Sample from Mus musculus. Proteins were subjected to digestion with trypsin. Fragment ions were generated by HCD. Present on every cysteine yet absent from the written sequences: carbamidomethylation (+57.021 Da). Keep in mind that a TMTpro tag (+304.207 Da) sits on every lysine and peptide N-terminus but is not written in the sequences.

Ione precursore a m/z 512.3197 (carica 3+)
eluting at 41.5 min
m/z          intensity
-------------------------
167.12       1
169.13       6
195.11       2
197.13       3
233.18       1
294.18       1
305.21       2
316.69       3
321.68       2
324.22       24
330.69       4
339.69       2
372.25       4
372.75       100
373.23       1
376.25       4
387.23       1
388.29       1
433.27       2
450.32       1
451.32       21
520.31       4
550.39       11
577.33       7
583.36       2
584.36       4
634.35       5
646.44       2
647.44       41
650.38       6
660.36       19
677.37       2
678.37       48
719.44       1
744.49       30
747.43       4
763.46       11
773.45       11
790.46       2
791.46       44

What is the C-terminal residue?
Lysine, K.

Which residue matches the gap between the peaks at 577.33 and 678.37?
The gap amounts to 101.04; the matching residue is threonine (T) at residue mass 101.05.

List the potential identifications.
#1 AGSGTLPPVK (confident)

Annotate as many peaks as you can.
y1 +K = 451.32; y2 +V = 550.39; y3 +P = 647.44; y3++ = 324.22; y4 +P = 744.49; y4++ = 372.75; b1 +A = 376.25; b2 +G = 433.27; b3 +S = 520.31; b4 +G = 577.33; b5 +T = 678.37; b6 +L = 791.46; b5-H2O = 660.36; b6-H2O = 773.45; a5 = 650.38; a6 = 763.46; internal PP-CO = 167.12; internal PV-CO = 169.13; internal PP = 195.11; internal PV = 197.13; internal PPV = 294.18; whole tag = 305.21

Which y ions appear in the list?
y1, y2, y3 and y4.

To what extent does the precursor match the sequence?
A theoretical m/z of 512.3198 puts the error at -0.2 ppm.

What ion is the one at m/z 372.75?
m/z 372.75 is assigned as y4++, that is, the last 4 residues (PPVK), charge 2+.

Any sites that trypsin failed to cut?
No.